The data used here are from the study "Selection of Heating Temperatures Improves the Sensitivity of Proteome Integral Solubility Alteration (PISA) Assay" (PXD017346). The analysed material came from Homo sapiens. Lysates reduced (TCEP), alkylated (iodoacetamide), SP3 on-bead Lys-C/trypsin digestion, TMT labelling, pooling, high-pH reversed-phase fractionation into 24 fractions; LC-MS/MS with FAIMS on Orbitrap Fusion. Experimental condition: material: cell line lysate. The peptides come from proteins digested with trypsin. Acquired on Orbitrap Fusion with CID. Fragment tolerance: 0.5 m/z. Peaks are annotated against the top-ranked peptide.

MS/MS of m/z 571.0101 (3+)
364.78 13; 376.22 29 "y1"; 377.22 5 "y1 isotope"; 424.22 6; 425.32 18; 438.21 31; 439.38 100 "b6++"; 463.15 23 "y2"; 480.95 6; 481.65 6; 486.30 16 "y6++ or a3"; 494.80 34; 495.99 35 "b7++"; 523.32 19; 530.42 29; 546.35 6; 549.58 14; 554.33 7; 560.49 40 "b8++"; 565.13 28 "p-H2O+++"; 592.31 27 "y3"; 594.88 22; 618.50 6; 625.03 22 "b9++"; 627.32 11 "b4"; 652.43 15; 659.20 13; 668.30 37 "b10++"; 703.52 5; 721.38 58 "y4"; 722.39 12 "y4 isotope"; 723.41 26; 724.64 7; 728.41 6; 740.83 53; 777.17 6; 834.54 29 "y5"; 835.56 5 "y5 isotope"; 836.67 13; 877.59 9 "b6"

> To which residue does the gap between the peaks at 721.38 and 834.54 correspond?
The distance between the peaks is 113.16, which fits the residue mass of leucine or isoleucine (L/I), 113.08.

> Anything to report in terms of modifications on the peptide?
Yes, this peptide carries a TMT 6/10/11-plex tag on the N-terminus and a TMT 6/10/11-plex tag on K11.

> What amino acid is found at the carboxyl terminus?
K (lysine).

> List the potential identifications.
#1 (tmt)-LNGILHIEESK(tmt) - 99%

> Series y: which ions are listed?
y1, y2, y3, y4 and y5.

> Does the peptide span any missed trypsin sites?
No.

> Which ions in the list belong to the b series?
b4, b6, b7, b8, b9 and b10.

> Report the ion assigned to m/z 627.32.
The m/z 627.32 peak is b4, meaning the first 4 residues (LNGI), charge 1+.